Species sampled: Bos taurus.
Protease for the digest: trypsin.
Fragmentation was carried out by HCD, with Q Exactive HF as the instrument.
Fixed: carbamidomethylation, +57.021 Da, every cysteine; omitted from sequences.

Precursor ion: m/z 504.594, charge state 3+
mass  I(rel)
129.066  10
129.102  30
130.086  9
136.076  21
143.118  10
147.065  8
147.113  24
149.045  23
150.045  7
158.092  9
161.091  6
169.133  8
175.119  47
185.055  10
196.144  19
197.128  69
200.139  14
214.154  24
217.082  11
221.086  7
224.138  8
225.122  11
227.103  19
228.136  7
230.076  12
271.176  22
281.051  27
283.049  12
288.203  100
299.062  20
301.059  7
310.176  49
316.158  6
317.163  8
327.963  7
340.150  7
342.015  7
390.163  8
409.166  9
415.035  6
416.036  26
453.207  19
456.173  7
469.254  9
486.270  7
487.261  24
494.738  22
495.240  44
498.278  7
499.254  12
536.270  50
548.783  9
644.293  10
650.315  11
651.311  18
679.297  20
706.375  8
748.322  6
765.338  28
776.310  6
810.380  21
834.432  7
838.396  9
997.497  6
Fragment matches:
m/z 175.119: y1 +R
m/z 498.278: y4 +HVS
m/z 706.375: y6 +AH
m/z 834.432: y7 +Q
m/z 997.497: y8 +Y
m/z 499.254: y8²⁺
m/z 548.783: y9²⁺ +V
m/z 158.092: y1-NH3
m/z 161.091: a2
m/z 136.076: imm. Y
Proposed sequence: STNIVYQAHHVSR
ID confidence: 90%
Other contenders: none
Theoretical neutral mass: 1510.7641 Da
Intensity explained: 12%
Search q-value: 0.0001
Protein: 3'-phosphoadenosine 5'-phosphosulfate synthase 2 (PAPSS2, A0AAA9SQ55)
Organism: Bos taurus
Measured neutral mass: 1510.760 Da